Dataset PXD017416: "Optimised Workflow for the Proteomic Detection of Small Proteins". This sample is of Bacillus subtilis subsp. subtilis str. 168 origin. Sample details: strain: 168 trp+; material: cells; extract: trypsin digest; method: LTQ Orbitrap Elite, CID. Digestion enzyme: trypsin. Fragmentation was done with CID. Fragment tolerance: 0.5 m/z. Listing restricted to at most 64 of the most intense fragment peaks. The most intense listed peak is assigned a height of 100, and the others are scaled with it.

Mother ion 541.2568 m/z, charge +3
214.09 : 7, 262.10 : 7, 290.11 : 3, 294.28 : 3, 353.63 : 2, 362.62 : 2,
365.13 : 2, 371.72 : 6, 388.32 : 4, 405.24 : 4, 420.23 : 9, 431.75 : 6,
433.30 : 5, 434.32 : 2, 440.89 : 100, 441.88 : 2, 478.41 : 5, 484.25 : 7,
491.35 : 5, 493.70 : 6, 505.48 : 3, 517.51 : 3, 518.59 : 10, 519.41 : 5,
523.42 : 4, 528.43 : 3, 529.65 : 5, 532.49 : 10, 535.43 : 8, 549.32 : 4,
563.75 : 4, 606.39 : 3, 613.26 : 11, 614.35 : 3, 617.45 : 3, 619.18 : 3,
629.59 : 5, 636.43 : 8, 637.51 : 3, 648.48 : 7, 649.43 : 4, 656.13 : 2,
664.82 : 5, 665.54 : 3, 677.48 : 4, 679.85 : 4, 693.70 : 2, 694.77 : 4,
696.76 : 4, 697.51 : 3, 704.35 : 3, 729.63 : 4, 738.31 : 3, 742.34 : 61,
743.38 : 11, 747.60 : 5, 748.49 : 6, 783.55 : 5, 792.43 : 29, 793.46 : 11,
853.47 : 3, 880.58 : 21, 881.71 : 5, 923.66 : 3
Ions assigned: 294.28 [y2], 478.41 [y4], 549.32 [y5], 636.43 [y6], 783.55 [y7], 880.58 [y8], 440.89 [y8^2], 505.48 [y9^2], 484.25 [b4], 613.26 [b5], 742.34 [b6], 420.23 [b7^2], 664.82 [b12^2], 614.35 [b5+i], 637.51 [y6+i], 743.38 [b6+i], 881.71 [y8+i]
Peptide call: (+57.02)-HSSDEEPFSALAFK [60%]; alternatively H(+57.02)SSDEEPFSALAFK [5%]
Precursor neutral mass: 1620.749 Da